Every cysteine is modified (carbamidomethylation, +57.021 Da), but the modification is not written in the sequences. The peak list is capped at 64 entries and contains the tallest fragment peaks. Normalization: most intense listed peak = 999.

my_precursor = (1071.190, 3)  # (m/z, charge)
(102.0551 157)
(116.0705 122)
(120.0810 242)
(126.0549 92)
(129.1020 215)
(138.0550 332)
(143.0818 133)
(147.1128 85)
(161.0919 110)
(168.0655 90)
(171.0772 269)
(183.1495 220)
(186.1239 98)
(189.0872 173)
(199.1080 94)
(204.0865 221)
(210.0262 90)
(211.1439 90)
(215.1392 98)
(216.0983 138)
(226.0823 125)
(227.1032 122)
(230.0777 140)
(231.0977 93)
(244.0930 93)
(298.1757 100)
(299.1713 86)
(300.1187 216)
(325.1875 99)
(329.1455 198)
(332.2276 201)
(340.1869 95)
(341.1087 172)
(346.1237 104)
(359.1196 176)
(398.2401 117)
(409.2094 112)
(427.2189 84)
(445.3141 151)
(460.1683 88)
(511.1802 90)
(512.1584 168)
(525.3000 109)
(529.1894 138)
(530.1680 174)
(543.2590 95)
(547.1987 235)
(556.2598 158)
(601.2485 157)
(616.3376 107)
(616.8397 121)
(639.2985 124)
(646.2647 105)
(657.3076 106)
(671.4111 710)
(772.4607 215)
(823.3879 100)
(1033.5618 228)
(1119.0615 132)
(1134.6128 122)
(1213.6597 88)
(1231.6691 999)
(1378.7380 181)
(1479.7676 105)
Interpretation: STENDVLTN[Deamidated]PISEETTTFPTGGFTPEIGKK - 0.85
PTMs: deamidation on N9; Chemical formula: C140H219N33O53; Share of listed intensity explained: 79%; Bonds covered: 14 of 29; Source protein: Sperm equatorial segment protein 1 (SPESP1, Q6UW49); Location: 84-113; Measured neutral mass: 3210.548 Da; Order not fixed by the main ion series: S1-T2, E3-D5, L7-N9, P10-T16, G21-F23, P25-E26, G28-K29
Peak annotations: 147.11 y1, 332.23 y3, 445.31 y4, 671.41 y6, 772.46 y7, 1033.56 y10, 1134.61 y11, 1231.67 y12, 616.34 y12^2, 1378.74 y13, 1479.77 y14, 1119.06 y21^2, 189.09 b2, 547.20 b5, 646.26 b6, 129.10 y1-18, 1213.66 y12-18, 171.08 b2-18, 300.12 b3-18, 529.19 b5-18, 530.17 b5-17, 161.09 a2, 183.15 PI-28 internal, 186.12 GK internal, 199.11 PT internal, 211.14 PI internal, 215.14 LT internal, 216.10 TGG internal, 226.08 EN-18 internal, 227.10 PE internal, 230.08 ND internal, 231.10 TE internal, 244.09 EN internal, 298.18 PIS internal, 329.15 NDV internal, 340.19 PEI internal, 341.11 END-18 internal, 346.12 SEE internal, 359.12 END internal, 427.22 LTN[Deamidated]P internal, 460.17 TEND internal, 525.30 PEIGK internal, 556.26 PISEE internal, 657.31 PISEET internal, 102.06 Imm-E, 120.08 Imm-F, 616.84 y12^2 isotope

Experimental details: The sample was prepared from Homo sapiens. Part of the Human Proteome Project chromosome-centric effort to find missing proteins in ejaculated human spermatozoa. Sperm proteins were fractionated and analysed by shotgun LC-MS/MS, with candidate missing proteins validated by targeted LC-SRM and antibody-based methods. Sample conditions: material: ejaculated spermatozoa. The fragments were produced by HCD.